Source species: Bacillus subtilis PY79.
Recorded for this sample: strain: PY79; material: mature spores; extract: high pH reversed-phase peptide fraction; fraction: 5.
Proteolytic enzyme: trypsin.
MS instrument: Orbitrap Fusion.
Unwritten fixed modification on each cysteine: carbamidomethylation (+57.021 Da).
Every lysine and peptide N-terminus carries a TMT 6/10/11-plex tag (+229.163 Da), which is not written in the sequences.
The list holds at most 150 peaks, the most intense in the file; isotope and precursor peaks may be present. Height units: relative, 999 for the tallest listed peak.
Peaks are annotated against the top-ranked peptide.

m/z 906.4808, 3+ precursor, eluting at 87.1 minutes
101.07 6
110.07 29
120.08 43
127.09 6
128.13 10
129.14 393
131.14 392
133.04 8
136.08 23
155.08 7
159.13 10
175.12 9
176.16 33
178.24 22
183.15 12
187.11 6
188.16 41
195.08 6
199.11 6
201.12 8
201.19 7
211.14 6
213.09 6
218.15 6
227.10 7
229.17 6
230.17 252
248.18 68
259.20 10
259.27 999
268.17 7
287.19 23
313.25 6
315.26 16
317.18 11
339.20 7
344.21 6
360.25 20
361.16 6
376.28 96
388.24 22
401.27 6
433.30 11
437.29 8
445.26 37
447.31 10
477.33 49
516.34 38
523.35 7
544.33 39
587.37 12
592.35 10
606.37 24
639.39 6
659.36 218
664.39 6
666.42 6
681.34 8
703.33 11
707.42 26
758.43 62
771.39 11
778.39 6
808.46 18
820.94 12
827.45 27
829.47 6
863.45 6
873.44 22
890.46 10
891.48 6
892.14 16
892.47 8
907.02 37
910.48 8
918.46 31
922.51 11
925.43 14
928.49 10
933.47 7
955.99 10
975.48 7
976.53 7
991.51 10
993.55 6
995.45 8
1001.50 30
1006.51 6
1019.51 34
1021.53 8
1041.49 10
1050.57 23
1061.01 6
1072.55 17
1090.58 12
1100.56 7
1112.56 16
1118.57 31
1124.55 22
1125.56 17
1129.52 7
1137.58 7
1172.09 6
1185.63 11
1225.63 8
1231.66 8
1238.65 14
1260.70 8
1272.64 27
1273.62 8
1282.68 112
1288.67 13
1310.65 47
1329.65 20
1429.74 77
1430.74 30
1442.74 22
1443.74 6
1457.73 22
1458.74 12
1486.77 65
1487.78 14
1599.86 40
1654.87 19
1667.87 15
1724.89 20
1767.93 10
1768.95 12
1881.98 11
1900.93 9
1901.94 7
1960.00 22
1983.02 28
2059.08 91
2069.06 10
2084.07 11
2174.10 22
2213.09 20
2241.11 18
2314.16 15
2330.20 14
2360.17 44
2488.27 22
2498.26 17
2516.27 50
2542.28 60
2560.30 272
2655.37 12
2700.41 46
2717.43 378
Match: no peptide assigned